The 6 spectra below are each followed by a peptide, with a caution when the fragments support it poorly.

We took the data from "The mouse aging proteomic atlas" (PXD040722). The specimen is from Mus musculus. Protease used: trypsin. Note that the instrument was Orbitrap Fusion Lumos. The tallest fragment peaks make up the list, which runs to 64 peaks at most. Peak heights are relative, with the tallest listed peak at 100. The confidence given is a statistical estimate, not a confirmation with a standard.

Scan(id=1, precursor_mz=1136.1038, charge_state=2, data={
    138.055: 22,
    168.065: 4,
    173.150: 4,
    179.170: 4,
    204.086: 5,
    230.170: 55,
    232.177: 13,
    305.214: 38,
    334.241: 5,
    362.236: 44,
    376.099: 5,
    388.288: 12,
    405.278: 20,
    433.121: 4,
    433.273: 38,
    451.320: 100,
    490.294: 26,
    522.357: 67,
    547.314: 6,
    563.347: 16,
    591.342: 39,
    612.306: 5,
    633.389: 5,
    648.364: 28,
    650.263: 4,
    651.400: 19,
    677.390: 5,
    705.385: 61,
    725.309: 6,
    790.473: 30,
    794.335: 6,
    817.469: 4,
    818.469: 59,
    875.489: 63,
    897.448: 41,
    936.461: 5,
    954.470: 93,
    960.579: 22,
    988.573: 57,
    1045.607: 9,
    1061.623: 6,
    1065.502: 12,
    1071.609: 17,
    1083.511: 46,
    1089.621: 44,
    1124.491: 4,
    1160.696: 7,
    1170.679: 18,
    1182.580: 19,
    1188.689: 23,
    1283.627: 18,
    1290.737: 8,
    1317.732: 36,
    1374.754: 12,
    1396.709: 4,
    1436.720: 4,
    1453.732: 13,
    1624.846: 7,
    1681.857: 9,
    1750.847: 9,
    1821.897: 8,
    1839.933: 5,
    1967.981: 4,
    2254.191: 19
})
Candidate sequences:
1. [+304.2071]-GAGTGGLGLTVEGPC[+45.9877]EAK[+304.2071] (probable, 90%)
Peak annotations: 305.214 (whole tag) | 334.241 (a1) | 362.236 (b1) | 376.099 (int(PC[+45.9877]E)) | 405.278 (a2) | 433.121 (int(EGPC[+45.9877])) | 433.273 (b2) | 451.320 (y1) | 490.294 (b3) | 522.357 (y2) | 563.347 (a4) | 591.342 (b4) | 633.389 (y3-H2O) | 648.364 (b5) | 651.400 (y3) | 677.390 (a6) | 705.385 (b6) | 790.473 (a7) | 818.469 (b7) | 875.489 (b8) | 897.448 (y5) | 936.461 (y6-H2O) | 954.470 (y6) | 960.579 (a9) | 988.573 (b9) | 1061.623 (a10) | 1065.502 (y7-H2O) | 1071.609 (b10-H2O) | 1083.511 (y7) | 1089.621 (b10) | 1160.696 (a11) | 1170.679 (b11-H2O) | 1182.580 (y8) | 1188.689 (b11) | 1283.627 (y9) | 1317.732 (b12) | 1374.754 (b13) | 1396.709 (y10) | 1453.732 (y11) | 1821.897 (y16-NH3)

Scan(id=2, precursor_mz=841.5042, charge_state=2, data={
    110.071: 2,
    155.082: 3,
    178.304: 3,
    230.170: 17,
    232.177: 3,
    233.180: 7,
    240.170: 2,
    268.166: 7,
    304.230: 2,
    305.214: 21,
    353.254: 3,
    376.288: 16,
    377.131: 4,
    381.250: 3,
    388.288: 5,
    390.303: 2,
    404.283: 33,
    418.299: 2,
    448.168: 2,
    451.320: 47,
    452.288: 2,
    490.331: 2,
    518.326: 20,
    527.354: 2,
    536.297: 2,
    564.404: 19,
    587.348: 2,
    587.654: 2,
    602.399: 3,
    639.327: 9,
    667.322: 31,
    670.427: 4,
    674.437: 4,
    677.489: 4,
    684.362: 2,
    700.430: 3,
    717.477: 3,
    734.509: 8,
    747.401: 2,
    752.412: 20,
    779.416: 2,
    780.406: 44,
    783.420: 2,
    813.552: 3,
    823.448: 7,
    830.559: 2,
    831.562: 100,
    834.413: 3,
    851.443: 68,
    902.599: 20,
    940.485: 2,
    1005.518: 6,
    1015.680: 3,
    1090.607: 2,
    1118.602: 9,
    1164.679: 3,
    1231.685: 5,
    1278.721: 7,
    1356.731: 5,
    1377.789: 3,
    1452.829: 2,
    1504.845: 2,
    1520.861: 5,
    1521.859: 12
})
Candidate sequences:
1. [+304.2071]-VNC[+45.9877]LAPGLIK[+304.2071] (probable, 90%)
Peak annotations: 155.082 (int(PG)) | 268.166 (int(PGL)) | 305.214 (whole tag) | 376.288 (a1) | 377.131 (int(NC[+45.9877]L)) | 381.250 (int(PGLI)) | 404.283 (b1) | 448.168 (int(NC[+45.9877]LA)) | 451.320 (y1) | 490.331 (a2) | 518.326 (b2) | 564.404 (y2) | 639.327 (a3) | 667.322 (b3) | 677.489 (y3) | 717.477 (y4-NH3) | 734.509 (y4) | 752.412 (a4) | 780.406 (b4) | 823.448 (a5) | 831.562 (y5) | 834.413 (b5-NH3) | 851.443 (b5) | 902.599 (y6) | 1005.518 (b7) | 1015.680 (y7) | 1090.607 (a8) | 1118.602 (b8) | 1164.679 (y8) | 1231.685 (b9) | 1278.721 (y9)

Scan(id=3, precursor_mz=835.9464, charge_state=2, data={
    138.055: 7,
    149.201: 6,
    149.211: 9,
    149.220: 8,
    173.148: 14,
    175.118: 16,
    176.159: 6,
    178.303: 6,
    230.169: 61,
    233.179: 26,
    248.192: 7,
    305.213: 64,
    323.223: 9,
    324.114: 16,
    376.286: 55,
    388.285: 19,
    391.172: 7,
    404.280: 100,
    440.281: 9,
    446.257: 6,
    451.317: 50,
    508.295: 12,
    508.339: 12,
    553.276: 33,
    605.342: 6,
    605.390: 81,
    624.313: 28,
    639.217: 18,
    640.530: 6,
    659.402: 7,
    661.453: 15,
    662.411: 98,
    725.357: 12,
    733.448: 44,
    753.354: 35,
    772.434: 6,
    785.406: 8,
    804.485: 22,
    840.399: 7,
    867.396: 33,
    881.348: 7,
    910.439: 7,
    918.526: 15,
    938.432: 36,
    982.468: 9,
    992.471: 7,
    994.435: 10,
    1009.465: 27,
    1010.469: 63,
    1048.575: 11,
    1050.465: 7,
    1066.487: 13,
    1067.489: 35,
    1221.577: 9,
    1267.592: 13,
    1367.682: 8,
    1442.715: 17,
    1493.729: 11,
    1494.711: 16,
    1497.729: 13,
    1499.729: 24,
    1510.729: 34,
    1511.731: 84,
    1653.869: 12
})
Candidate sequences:
1. [+304.2071]-VC[+45.9877]AENAAGPGK[+304.2071] (probable, 90%)
Peak annotations: 305.213 (whole tag) | 376.286 (a1) | 404.280 (b1) | 451.317 (y1) | 508.339 (y2) | 553.276 (b2) | 605.390 (y3) | 624.313 (b3) | 662.411 (y4) | 725.357 (a4) | 733.448 (y5) | 753.354 (b4) | 804.485 (y6) | 867.396 (b5) | 910.439 (a6) | 918.526 (y7) | 938.432 (b6) | 1009.465 (b7) | 1066.487 (b8) | 1267.592 (y10)

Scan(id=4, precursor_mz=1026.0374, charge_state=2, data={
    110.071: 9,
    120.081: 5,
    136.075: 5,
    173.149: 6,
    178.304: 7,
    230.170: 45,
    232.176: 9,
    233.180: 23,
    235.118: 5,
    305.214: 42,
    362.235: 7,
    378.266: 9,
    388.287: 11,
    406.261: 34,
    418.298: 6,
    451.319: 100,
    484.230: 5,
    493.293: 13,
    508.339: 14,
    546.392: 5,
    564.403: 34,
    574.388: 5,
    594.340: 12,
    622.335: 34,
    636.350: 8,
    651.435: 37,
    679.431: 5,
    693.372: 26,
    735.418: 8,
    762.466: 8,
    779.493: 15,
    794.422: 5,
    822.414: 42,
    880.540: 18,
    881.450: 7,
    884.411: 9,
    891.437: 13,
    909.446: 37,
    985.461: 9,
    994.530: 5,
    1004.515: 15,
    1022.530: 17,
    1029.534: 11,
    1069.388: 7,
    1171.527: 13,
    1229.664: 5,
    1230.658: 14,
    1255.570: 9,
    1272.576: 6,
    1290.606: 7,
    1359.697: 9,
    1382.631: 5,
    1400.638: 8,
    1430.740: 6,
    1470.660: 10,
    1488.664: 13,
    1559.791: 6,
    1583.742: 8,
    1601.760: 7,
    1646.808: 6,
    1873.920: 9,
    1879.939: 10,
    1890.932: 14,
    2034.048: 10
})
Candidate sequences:
1. [+304.2071]-TSEAESLC[+45.9877]TQSLK[+304.2071] (probable, 90%)
Peak annotations: 305.214 (whole tag) | 378.266 (a1) | 406.261 (b1) | 451.319 (y1) | 493.293 (b2) | 546.392 (y2-H2O) | 564.403 (y2) | 594.340 (a3) | 622.335 (b3) | 651.435 (y3) | 693.372 (b4) | 762.466 (y4-NH3) | 779.493 (y4) | 794.422 (a5) | 822.414 (b5) | 880.540 (y5) | 881.450 (a6) | 891.437 (b6-H2O) | 909.446 (b6) | 994.530 (a7) | 1004.515 (b7-H2O) | 1022.530 (b7) | 1029.534 (y6) | 1171.527 (b8) | 1272.576 (b9) | 1382.631 (b10-H2O) | 1400.638 (b10)

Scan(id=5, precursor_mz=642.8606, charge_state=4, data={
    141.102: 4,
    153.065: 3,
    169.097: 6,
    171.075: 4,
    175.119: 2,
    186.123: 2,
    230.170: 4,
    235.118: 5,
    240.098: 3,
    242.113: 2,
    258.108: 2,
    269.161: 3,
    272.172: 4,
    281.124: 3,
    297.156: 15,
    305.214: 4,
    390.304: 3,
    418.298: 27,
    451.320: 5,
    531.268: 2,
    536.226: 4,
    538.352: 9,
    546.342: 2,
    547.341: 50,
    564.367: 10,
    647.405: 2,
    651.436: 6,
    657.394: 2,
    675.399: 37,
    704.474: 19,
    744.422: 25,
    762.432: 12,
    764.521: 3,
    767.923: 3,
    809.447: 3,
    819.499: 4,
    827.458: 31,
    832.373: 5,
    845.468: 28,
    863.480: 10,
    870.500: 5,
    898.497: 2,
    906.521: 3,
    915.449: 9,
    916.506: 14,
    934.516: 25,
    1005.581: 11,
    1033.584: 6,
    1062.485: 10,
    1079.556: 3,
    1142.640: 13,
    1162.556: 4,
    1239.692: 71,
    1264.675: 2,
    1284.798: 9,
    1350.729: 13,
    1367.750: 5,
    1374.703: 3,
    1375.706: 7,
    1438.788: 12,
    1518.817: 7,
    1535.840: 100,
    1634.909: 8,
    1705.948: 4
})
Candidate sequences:
1. (+304.21)-LEQSTAVPAQPHWDK(+304.21)PR (confident, 99%)
Peak annotations: 141.102 (int(PA-CO)) | 169.097 (int(PA)) | 175.119 (y1) | 235.118 (int(PH)) | 240.098 (int(EQ-H2O)) | 258.108 (int(EQ)) | 272.172 (y2) | 297.156 (int(PAQ)) | 305.214 (whole tag) | 390.304 (a1) | 418.298 (b1) | 531.268 (int(PAQPH)) | 536.226 (int(PHWD)) | 547.341 (b2) | 647.405 (a3) | 657.394 (b3-H2O) | 675.399 (b3) | 704.474 (y3) | 744.422 (b4-H2O) | 762.432 (b4) | 809.447 (y11-NH3++) | 819.499 (y4) | 845.468 (b5-H2O) | 863.480 (b5) | 906.521 (a6) | 916.506 (b6-H2O) | 934.516 (b6) | 1005.581 (y5) | 1033.584 (b7) | 1142.640 (y6) | 1239.692 (y7) | 1350.729 (y8-NH3) | 1367.750 (y8) | 1438.788 (y9) | 1518.817 (y10-NH3) | 1535.840 (y10) | 1634.909 (y11) | 1705.948 (y12)

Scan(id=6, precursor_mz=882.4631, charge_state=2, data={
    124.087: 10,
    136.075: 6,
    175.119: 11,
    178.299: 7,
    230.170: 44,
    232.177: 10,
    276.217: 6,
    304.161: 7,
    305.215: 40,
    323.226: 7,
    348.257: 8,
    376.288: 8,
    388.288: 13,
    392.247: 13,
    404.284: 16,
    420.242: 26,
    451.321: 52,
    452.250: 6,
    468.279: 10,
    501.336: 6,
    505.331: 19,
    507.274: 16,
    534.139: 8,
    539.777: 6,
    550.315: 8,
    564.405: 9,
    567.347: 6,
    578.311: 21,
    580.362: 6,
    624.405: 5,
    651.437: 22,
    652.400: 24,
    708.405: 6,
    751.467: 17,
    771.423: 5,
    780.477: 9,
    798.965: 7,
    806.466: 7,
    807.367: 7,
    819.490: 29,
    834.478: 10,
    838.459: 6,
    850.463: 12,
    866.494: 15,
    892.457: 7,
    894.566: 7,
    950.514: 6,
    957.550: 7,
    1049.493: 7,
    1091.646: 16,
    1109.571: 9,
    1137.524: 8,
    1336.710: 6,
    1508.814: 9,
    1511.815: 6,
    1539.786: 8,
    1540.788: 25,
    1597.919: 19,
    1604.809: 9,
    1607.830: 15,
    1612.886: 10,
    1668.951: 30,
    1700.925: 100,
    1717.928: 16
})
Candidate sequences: unknown